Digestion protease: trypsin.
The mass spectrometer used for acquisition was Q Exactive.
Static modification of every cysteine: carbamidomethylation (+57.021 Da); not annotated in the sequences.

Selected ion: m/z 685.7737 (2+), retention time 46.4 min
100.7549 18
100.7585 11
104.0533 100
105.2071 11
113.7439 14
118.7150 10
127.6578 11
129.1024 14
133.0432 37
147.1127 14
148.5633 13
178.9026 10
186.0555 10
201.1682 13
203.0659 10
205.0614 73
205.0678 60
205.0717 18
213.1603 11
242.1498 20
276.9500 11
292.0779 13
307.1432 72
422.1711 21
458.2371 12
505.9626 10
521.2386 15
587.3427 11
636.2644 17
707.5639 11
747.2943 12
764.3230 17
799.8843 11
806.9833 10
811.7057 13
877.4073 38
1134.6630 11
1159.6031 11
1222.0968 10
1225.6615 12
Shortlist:
1) SDMCLQDVDCK | 99%
Chemical formula: C52H87N15O22S3; Residues whose order the peaks leave open: S1-D2, M3-C4
Fragment annotation:
imm M	104.0533
y1-H2O	129.1024
imm C(cam)	133.0432
y1	147.1127
b2	203.0659
y2	307.1432
y3	422.1711
y4	521.2386
y5	636.2644
y6-NH3	747.2943
y6	764.3230
y7	877.4073